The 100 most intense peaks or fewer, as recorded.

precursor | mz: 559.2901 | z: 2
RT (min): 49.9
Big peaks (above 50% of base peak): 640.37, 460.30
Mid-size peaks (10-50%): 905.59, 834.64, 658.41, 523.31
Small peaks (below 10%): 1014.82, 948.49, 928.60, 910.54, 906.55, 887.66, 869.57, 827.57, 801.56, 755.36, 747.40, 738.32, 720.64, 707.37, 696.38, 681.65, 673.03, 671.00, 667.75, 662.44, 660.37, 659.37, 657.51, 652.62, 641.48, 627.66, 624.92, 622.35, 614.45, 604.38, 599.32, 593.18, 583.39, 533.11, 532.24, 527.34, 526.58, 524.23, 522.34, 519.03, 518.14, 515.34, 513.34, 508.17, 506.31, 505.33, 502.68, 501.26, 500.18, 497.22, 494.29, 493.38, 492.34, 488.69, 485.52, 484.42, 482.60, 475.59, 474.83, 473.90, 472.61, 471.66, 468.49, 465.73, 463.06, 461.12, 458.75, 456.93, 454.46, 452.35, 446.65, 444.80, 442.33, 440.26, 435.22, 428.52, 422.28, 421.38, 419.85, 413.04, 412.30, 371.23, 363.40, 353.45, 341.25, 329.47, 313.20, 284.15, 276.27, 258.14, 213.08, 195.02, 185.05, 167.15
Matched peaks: 276.27 = y2, 460.30 = y4, 660.37 = y6, 747.40 = y7, 834.64 = y8, 905.59 = y9, 502.68 = y10^2, 213.08 = b2, 284.15 = b3, 371.23 = b4, 658.41 = b7, 442.33 = y4-H2O, 440.26 = b5-H2O, 640.37 = b7-H2O, 461.12 = y4 M+1, 641.48 = b7-H2O M+1, 659.37 = b7 M+1, 906.55 = y9 M+1
Call: [Acetyl]-AVASSTVPSKE - near certain, 99%
PTMs: acetylation on the N-terminus
Bond coverage: 7 of 10
Protein match: Large ribosomal subunit protein uL30C (rpl701, O60143)
Protein's organism: Schizosaccharomyces pombe
Measured neutral mass: 1116.566 Da
Order taken from the database: T6-V7, P8-S9, K10-E11

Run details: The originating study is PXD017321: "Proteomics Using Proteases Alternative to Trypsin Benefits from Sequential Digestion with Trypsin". Organism(s): Schizosaccharomyces pombe OY26. Recorded for this sample: strain: oy26; material: whole cell lysate; extract: in-gel digest with GluC. Digest: Glu-C. For these measurements the instrument was LTQ Orbitrap Elite and fragmentation was done by CID. Fragment masses are of low resolution, good to about 0.5 m/z.